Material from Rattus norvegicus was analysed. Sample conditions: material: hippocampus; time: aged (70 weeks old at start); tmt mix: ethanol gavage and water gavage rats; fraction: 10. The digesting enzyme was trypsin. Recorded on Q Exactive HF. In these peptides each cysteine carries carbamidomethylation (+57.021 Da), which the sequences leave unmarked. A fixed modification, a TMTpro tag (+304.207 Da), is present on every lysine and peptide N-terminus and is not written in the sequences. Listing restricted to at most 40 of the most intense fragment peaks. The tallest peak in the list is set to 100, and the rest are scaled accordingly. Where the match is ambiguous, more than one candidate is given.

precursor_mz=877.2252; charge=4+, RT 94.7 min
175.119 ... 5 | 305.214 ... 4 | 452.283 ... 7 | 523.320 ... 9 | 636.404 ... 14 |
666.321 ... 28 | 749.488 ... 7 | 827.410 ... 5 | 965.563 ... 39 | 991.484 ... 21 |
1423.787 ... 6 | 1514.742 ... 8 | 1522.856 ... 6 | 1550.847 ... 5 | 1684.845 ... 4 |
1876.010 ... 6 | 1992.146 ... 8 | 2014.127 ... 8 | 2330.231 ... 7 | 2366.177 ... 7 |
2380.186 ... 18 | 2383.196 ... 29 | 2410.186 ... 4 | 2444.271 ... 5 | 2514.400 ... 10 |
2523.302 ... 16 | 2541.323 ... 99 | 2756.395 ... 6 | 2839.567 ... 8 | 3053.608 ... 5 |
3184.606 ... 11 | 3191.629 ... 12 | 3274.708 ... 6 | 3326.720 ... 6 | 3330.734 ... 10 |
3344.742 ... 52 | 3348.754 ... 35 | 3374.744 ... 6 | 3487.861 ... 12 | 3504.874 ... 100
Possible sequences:
1. FAILTDPNSNDGLVTVVKPIDFETNR plus a sodium ion in place of a proton (+21.982 Da), site not determined (90%)
Source protein: Cadherin-2 (Cdh2, Q9Z1Y3); Position in protein: 431-456; Organism: Rattus norvegicus
Annotation: y1 at 175.119, cleaved tag at 305.214, b1 at 452.283, b2 at 523.320, b3 at 636.404, y5 at 666.321, b4 at 749.488, b6 at 965.563, y8 at 991.484, y9 at 1423.787, b11 at 1514.742, y10 at 1522.856, b13 at 1684.845, y15 at 1992.146, y18 at 2330.231, y19 at 2444.271, y20-H2O at 2523.302, y20 at 2541.323